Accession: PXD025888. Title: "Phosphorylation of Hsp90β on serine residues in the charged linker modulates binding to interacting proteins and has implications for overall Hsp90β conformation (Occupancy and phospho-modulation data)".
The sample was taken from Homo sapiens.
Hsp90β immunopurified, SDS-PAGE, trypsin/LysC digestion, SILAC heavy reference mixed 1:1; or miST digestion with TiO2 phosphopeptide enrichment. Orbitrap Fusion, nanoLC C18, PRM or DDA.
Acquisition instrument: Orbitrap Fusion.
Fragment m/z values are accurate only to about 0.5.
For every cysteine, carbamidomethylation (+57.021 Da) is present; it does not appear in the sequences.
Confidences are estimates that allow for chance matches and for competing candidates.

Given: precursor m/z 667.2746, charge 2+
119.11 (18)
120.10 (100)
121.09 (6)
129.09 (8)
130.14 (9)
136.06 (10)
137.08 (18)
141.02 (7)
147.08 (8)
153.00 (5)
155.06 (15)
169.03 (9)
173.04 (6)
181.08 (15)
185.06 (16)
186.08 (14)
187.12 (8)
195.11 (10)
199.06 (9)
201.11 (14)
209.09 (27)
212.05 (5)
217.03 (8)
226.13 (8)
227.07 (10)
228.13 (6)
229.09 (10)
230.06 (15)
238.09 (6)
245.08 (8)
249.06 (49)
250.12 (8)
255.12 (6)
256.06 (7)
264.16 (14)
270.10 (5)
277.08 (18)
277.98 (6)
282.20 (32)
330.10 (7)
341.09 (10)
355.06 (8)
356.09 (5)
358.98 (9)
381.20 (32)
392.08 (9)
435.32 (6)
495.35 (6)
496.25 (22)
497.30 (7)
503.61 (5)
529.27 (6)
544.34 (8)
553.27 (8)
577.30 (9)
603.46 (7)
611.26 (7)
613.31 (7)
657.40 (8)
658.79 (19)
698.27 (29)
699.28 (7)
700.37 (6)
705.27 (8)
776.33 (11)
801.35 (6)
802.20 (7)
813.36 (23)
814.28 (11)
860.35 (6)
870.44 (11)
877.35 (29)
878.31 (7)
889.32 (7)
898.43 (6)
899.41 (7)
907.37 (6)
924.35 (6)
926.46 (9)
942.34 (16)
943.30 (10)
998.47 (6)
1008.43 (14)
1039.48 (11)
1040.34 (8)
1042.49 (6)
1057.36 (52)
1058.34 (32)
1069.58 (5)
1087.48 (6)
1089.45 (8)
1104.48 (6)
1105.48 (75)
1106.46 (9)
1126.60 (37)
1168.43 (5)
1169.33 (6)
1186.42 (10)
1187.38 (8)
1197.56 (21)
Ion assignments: {"1057.36": "y9", "249.06": "a2", "282.20": "y2", "381.20": "y3", "1058.34": "y9 isotope", "698.27": "y6", "813.36": "y7", "496.25": "y4", "277.08": "b2", "942.34": "y8", "185.06": "y1", "264.16": "y2-H2O", "814.28": "y7 isotope", "943.30": "y8 isotope", "1186.42": "y10", "392.08": "b3", "705.27": "b6-H2O", "1187.38": "y10 isotope", "611.26": "y5", "699.28": "y6 isotope", "497.30": "y4 isotope", "924.35": "y8-H2O", "1169.33": "y10-NH3", "529.27": "y9++", "1168.43": "y10-H2O"}
Proposed sequence: FEDEDSDDVPR[Label:13C(6)15N(4)] 99%
Modified residues: a heavy SILAC label on R11; Molecular formula: C48[13C]6H78N10[15N]4O25; Precursor mass error: +0.1 ppm; Share of listed intensity explained: 33%; Source protein: RNA-binding protein 25 (RBM25, P49756); Position in protein: 698-708; Protein's organism: Homo sapiens; Observed mass: 1332.535 Da; Residues the ladder does not order: none